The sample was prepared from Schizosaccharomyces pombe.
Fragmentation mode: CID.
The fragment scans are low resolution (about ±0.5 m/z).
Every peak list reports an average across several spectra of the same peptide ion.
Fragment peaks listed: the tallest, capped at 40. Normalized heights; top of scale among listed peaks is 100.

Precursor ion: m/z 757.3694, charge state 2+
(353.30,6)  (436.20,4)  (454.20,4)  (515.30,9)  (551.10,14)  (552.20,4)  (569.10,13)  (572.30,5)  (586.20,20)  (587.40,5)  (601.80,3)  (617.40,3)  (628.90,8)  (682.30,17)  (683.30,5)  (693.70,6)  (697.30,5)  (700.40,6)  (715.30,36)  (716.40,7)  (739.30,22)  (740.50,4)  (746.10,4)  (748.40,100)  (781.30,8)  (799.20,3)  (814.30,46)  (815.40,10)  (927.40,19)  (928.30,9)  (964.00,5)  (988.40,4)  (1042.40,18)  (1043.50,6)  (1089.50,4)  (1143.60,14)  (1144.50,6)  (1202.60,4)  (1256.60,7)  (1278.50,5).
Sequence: EQLTDIVEAC[Carbamidomethyl]HAK
Chance of being right: 99%
Modifications: carbamidomethylation on C10; Calculated monoisotopic mass: 1512.7242 Da; Backbone bonds with an ion: 8 of 12; Protein: Fatty acid synthase subunit beta (fas1, Q9UUG0); Position in protein: 1958-1970; Protein's organism: Schizosaccharomyces pombe; Order not fixed by the main ion series: E1-Q2, C10-K13
Marked peaks: b4-H2O = 454.20, y4 = 515.30, b5-H2O or y5-NH3 = 569.10, y10++ = 572.30, y5 = 586.20, y11++ = 628.90, b6-H2O = 682.30, y6-H2O = 697.30, b6 = 700.40, y6 = 715.30, y6 isotope = 716.40, precursor-H2O++ = 748.40, b7-H2O = 781.30, y7 = 814.30, y7 isotope = 815.40, y8 = 927.40, y8 isotope = 928.30, y9 = 1042.40, y9 isotope = 1043.50, y10 = 1143.60, y10 isotope = 1144.50, y11 = 1256.60, b11-H2O = 1278.50